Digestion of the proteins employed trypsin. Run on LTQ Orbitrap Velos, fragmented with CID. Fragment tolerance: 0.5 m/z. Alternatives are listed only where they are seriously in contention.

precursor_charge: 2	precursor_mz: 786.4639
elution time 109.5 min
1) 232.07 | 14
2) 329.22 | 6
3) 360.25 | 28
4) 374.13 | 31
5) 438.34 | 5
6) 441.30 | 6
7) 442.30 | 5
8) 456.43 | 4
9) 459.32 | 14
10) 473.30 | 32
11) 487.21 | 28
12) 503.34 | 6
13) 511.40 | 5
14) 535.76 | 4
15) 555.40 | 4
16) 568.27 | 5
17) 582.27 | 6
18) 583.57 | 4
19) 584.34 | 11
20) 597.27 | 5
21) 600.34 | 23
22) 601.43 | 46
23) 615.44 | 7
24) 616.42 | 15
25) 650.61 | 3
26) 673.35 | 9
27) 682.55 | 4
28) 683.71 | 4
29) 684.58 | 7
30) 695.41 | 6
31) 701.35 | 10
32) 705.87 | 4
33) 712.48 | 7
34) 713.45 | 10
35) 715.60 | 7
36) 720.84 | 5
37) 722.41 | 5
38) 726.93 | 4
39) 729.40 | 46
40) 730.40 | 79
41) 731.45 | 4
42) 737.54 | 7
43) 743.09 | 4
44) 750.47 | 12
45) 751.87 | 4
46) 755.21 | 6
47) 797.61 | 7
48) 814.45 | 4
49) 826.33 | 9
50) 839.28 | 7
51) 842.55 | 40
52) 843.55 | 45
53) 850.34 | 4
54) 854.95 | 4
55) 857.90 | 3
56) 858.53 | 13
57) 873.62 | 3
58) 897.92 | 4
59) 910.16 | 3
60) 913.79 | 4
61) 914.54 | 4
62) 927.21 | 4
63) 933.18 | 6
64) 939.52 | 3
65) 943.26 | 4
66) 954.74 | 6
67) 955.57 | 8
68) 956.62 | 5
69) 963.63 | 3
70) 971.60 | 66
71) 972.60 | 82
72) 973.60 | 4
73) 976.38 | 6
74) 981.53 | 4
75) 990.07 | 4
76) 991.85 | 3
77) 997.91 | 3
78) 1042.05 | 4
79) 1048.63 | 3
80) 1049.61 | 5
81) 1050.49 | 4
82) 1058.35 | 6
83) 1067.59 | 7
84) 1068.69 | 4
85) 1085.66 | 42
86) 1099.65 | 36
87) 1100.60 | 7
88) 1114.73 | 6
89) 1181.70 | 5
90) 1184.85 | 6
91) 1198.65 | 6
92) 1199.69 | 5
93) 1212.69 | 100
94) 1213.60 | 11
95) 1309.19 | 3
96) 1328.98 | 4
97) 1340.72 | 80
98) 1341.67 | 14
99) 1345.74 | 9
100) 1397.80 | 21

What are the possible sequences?
IIFLIELEQLQGR
Est. probability: 99%

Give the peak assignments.
- y2, 232.07
- y3, 360.25
- b3, 374.13
- a4, 459.32
- y4, 473.30
- b4, 487.21
- b5-H2O, 582.27
- y5-NH3, 584.34
- b5, 600.34
- y5, 601.43
- y11^2, 673.35
- y6-NH3, 713.45
- b6, 729.40
- y6, 730.40
- y6 13C, 731.45
- y7-NH3, 826.33
- b7, 842.55
- y7, 843.55
- y8-NH3, 955.57
- y8-NH3 13C, 956.62
- b8, 971.60
- y8, 972.60
- y8 13C, 973.60
- y9-H2O, 1067.59
- y9, 1085.66
- b9, 1099.65
- b9 13C, 1100.60
- y10-NH3, 1181.70
- y10, 1198.65
- y10 13C, 1199.69
- b10, 1212.69
- b10 13C, 1213.60
- b11, 1340.72
- b11 13C, 1341.67
- y11, 1345.74
- b12, 1397.80

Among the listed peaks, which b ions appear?
b3, b4, b5, b6, b7, b8, b9, b10, b11 and b12.